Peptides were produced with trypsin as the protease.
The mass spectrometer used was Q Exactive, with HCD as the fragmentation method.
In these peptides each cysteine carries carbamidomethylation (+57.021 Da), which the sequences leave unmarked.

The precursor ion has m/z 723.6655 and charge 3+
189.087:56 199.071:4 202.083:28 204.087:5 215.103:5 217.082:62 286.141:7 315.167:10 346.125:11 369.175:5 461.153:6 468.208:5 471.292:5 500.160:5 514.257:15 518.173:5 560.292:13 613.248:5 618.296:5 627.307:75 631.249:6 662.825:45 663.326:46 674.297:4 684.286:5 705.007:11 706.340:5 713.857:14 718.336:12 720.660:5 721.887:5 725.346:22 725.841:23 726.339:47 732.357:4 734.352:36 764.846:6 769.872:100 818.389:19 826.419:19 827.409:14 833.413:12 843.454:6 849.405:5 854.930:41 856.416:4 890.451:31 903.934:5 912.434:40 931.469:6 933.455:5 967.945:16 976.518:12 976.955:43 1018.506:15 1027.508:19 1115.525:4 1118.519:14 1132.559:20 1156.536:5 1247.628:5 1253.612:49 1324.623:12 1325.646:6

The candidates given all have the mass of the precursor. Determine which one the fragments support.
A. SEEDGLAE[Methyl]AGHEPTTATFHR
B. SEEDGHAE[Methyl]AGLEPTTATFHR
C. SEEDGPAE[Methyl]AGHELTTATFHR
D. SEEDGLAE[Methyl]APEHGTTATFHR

Choose D, SEEDGLAE[Methyl]APEHGTTATFHR. The counts of b and y ions that match are 17 for A, 10 for B, 10 for C and 21 for D.

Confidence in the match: very likely, 90%
Ion assignments:
560.292  y4
833.413  y7
890.451  y8
1027.508  y9
514.257  y9(2+)
1156.536  y10
1253.612  y11
627.307  y11(2+)
1324.623  y12
662.825  y12(2+)
734.352  y13(2+)
769.872  y14(2+)
826.419  y15(2+)
854.930  y16(2+)
912.434  y17(2+)
976.955  y18(2+)
217.082  b2
346.125  b3
461.153  b4
518.173  b5
631.249  b6
618.296  y11-H2O(2+)
725.346  y13-H2O(2+)
725.841  y13-NH3(2+)
903.934  y17-NH3(2+)
967.945  y18-H2O(2+)
199.071  b2-H2O
500.160  b5-H2O
613.248  b6-H2O
684.286  b7-H2O
189.087  a2
215.103  int AE[Methyl]
286.141  int DGL
663.326  y12(2+) iso1